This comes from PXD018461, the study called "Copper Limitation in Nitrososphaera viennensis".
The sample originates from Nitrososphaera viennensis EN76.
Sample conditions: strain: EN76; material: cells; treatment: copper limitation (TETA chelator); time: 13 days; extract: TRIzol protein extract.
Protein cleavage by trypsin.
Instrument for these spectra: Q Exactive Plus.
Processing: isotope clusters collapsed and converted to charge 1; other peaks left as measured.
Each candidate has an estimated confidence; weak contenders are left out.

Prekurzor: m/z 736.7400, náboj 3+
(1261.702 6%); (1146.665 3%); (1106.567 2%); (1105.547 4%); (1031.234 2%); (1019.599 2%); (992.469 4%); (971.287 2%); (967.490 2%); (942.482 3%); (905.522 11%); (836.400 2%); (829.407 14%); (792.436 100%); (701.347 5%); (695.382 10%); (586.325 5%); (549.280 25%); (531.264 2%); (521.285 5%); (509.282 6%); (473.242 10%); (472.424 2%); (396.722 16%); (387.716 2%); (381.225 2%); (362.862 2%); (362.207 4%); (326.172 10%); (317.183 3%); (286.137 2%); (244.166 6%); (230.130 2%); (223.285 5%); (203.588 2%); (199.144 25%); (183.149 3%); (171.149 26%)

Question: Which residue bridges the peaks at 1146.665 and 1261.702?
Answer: Gap of 115.037 observed, consistent with residue mass 115.027 for aspartate (D).

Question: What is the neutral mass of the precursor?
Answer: 2207.198 Da, found by subtracting 1.00728 from the m/z and multiplying the difference by 3.

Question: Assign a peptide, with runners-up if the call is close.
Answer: VVYPLDFIDGAIIPSVAGHPK (confidence 0.99)

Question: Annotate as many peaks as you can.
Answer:
- 171.149: a2
- 199.144: b2
- 244.166: y2
- 326.172: PLD internal
- 362.207: b3
- 381.225: y3
- 387.716: y8-H2O^2
- 396.722: y8^2
- 473.242: PLDF internal
- 509.282: y5
- 549.280: PSVAGH internal
- 586.325: PLDFI internal
- 695.382: y7
- 701.347: PLDFID internal
- 792.436: y8
- 905.522: y9
- 1146.665: y12
- 1261.702: y13

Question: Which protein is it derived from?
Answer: Phosphoenolpyruvate carboxykinase (ATP) (pckA, A0A060HP76), residues 316 to 336.

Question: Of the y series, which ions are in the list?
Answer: y2, y3, y5, y7, y8, y9, y12 and y13.

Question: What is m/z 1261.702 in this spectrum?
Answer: At m/z 1261.702: y13, corresponding to the last 13 residues (DGAIIPSVAGHPK), charge 1+.

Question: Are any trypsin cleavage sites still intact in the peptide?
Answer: No site was missed.